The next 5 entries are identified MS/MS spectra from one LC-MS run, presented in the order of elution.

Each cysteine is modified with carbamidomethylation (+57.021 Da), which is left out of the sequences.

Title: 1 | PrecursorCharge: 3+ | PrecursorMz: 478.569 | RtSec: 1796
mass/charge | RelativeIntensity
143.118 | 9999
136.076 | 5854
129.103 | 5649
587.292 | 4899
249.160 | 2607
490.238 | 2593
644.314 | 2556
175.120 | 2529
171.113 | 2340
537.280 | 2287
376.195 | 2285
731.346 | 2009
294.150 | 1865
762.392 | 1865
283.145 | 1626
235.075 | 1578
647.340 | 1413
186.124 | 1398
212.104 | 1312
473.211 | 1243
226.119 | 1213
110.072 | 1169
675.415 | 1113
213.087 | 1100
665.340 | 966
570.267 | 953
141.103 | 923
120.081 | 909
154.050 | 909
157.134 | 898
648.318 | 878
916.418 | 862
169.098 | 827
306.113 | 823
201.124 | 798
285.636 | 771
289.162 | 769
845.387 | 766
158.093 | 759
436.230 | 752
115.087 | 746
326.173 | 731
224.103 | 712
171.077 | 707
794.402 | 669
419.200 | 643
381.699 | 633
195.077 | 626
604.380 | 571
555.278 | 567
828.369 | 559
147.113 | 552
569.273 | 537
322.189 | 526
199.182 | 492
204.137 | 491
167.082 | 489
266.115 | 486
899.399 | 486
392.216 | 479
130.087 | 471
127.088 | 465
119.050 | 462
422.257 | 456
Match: GILSM[Oxidation]ANSGPNSNR
Confidence in the match: 0.90
Matched intensity: 48% | Measured neutral mass: 1432.685 Da
Peak labels: y1+ at 175.120 | y2+ at 289.162 | y3+ at 376.195 | y4+ at 490.238 | y5+ at 587.292 | y5++ at 294.150 | y6+ at 644.314 | y7+ at 731.346 | y8+ at 845.387 | y9+ at 916.418 | b2+ at 171.113 | y1-NH3+ at 158.093 | y4-NH3+ at 473.211 | y5-NH3+ at 570.267 | y5-NH3++ at 285.636 | y8-NH3+ at 828.369 | y9-NH3+ at 899.399 | a2+ at 143.118 | int(LS) at 201.124 | int(PN) at 212.104 | int(SM[Oxidation]) at 235.075 | int(SM[Oxidation]A) at 306.113 | int(LSM[Oxidation]A) at 419.200

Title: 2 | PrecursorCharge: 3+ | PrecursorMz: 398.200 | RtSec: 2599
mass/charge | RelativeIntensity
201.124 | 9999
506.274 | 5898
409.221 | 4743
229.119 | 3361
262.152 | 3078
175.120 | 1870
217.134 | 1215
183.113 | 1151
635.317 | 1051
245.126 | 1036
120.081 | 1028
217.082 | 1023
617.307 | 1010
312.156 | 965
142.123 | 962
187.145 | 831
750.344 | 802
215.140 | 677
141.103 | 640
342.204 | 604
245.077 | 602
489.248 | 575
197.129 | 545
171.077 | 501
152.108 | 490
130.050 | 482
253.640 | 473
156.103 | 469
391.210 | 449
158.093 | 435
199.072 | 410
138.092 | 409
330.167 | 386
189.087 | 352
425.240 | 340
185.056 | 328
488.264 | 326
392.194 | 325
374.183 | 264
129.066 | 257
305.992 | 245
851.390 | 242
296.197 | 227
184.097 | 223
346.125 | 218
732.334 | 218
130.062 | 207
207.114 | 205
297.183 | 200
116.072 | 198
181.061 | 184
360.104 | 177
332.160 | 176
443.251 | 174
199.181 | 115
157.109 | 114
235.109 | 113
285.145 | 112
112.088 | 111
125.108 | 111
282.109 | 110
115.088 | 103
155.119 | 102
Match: DLLTDEPFSR
Confidence in the match: 0.99
Matched intensity: 83% | Measured neutral mass: 1191.578 Da
Peak labels: y1+ at 175.120 | y2+ at 262.152 | y3+ at 409.221 | y4+ at 506.274 | y4++ at 253.640 | y5+ at 635.317 | y6+ at 750.344 | y7+ at 851.390 | b2+ at 229.119 | b3+ at 342.204 | b4+ at 443.251 | y1-H2O+ at 157.109 | y1-NH3+ at 158.093 | y2-NH3+ at 245.126 | y3-H2O+ at 391.210 | y4-H2O+ at 488.264 | y4-NH3+ at 489.248 | y5-H2O+ at 617.307 | y6-H2O+ at 732.334 | b4-H2O+ at 425.240 | a2+ at 201.124 | precursor-H2O+++ at 392.194 | int(LT-CO) at 187.145 | int(TD-CO) at 189.087 | int(LT-H2O) at 197.129 | int(TD-H2O) at 199.072 | int(FS-CO) at 207.114 | int(LT) at 215.140 | int(TD) at 217.082 | int(FS) at 235.109 | int(DE) at 245.077 | int(LTD-H2O) at 312.156 | int(LTD) at 330.167 | int(PFS) at 332.160 | int(TDE) at 346.125 | immonium R-NH3 at 112.088 | immonium F at 120.081

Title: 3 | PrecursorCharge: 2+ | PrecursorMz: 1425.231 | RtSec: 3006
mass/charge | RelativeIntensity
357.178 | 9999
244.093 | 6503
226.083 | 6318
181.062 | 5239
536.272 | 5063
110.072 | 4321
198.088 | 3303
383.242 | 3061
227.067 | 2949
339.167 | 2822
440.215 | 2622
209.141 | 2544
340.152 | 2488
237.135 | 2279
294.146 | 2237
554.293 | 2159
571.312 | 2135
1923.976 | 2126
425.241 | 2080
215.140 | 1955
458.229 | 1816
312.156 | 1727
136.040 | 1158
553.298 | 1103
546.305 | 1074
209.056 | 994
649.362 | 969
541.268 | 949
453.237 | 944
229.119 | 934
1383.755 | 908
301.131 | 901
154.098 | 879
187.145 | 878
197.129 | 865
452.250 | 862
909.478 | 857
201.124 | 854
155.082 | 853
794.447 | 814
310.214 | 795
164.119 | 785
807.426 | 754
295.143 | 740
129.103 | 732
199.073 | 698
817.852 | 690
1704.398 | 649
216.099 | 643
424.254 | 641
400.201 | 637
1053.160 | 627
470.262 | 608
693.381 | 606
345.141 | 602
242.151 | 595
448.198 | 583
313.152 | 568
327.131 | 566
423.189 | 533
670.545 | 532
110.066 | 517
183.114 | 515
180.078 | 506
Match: QDIITLQDPTNLDKFNVSNFYHVK
Confidence in the match: 0.90
Matched intensity: 60% | Measured neutral mass: 2848.447 Da
Peak labels: y3+ at 383.242 | y4+ at 546.305 | y5+ at 693.381 | b2+ at 244.093 | b3+ at 357.178 | b4+ at 470.262 | b5+ at 571.312 | y1-H2O+ at 129.103 | b2-H2O+ at 226.083 | b2-NH3+ at 227.067 | b3-H2O+ at 339.167 | b3-NH3+ at 340.152 | b4-H2O+ at 452.250 | b4-NH3+ at 453.237 | b5-H2O+ at 553.298 | b7-H2O+ at 794.447 | b8-H2O+ at 909.478 | a2+ at 216.099 | int(IT-CO) at 187.145 | int(IT-H2O) at 197.129 | int(DI-CO) at 201.124 | int(HV-CO) at 209.141 | int(IT) at 215.140 | int(DI) at 229.119 | int(HV) at 237.135 | int(LQ) at 242.151 | int(PTN-H2O) at 295.143 | int(YH) at 301.131 | int(PTN) at 313.152 | int(YHV) at 400.201 | int(FYH) at 448.198 | int(TLQD) at 458.229 | immonium H at 110.072

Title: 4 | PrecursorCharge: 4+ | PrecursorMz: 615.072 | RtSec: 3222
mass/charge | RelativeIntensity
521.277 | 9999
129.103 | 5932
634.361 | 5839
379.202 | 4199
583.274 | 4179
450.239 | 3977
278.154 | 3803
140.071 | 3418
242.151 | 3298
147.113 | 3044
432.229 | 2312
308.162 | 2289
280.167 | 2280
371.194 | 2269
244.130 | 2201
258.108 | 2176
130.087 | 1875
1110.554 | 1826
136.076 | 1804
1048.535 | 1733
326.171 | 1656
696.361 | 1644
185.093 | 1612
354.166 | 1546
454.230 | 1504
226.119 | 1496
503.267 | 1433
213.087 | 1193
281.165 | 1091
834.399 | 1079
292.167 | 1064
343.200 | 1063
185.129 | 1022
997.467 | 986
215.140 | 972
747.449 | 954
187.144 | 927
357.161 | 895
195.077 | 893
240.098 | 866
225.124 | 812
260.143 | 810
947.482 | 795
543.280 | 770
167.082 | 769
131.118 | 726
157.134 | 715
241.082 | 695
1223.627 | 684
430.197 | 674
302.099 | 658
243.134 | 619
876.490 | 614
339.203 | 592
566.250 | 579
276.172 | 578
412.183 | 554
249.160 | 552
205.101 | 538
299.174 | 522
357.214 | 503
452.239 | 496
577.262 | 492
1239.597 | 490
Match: ETLQELYKEFKGDEILAATMK
Confidence in the match: 0.99
Matched intensity: 75% | Measured neutral mass: 2456.259 Da
Peak labels: y1+ at 147.113 | y2+ at 278.154 | y3+ at 379.202 | y4+ at 450.239 | y5+ at 521.277 | y6+ at 634.361 | y7+ at 747.449 | y8+ at 876.490 | y10+ at 1048.535 | b8++ at 503.267 | y1-H2O+ at 129.103 | y1-NH3+ at 130.087 | y2-H2O+ at 260.143 | y4-H2O+ at 432.229 | b2-H2O+ at 213.087 | b3-H2O+ at 326.171 | b4-H2O+ at 454.230 | b5-H2O+ at 583.274 | b6-H2O+ at 696.361 | int(LA-CO) at 157.134 | int(LA) at 185.129 | int(TL-CO) at 187.144 | int(TL) at 215.140 | int(EL-H2O) at 225.124 | int(AAT-H2O) at 226.119 | int(QE-H2O) at 240.098 | int(LQ) at 242.151 | int(EL) at 243.134 | int(AAT) at 244.130 | int(QE) at 258.108 | int(FK) at 276.172 | int(YK) at 292.167 | int(GDE) at 302.099 | int(TLQ) at 343.200 | int(LAAT) at 357.214 | int(LQE) at 371.194 | int(KGDE) at 430.197 | immonium Y at 136.076

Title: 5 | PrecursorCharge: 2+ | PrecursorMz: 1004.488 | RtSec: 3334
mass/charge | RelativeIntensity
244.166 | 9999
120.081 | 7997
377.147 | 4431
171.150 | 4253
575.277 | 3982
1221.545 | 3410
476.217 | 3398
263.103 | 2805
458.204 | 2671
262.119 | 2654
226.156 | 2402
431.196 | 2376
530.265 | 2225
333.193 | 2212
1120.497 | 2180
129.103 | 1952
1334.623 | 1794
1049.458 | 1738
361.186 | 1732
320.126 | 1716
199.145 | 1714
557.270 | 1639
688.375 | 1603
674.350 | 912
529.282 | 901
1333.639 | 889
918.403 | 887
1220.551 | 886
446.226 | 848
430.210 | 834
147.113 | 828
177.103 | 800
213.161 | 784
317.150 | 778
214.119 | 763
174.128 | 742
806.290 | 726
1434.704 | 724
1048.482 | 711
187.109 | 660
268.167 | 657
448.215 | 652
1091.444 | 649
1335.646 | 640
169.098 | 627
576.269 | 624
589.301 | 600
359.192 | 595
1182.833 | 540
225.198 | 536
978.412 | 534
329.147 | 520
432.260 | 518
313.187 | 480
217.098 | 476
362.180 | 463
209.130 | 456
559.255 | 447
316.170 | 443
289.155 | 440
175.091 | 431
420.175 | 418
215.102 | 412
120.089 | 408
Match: VVGGFDVLTAMEN[Deamidated]VESDPK
Confidence in the match: 0.99
Matched intensity: 65% | Measured neutral mass: 2006.961 Da
Peak labels: y1+ at 147.113 | y2+ at 244.166 | y3+ at 359.192 | y4+ at 446.226 | y8+ at 918.403 | y9+ at 1049.458 | y10+ at 1120.497 | y11+ at 1221.545 | b2+ at 199.145 | b4+ at 313.187 | b6+ at 575.277 | b7+ at 674.350 | b13+ at 1334.623 | y1-H2O+ at 129.103 | y2-H2O+ at 226.156 | b6-H2O+ at 557.270 | a2+ at 171.150 | int(DV-CO) at 187.109 | int(VL) at 213.161 | int(VGG) at 214.119 | int(DV) at 215.102 | int(GGF) at 262.119 | int(FD) at 263.103 | int(GFD) at 320.126 | int(VGGF) at 361.186 | int(GGFD) at 377.147 | immonium F at 120.081

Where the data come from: The biological source of the sample is Homo sapiens. The proteins underwent trypsin digestion. Fragmented by HCD.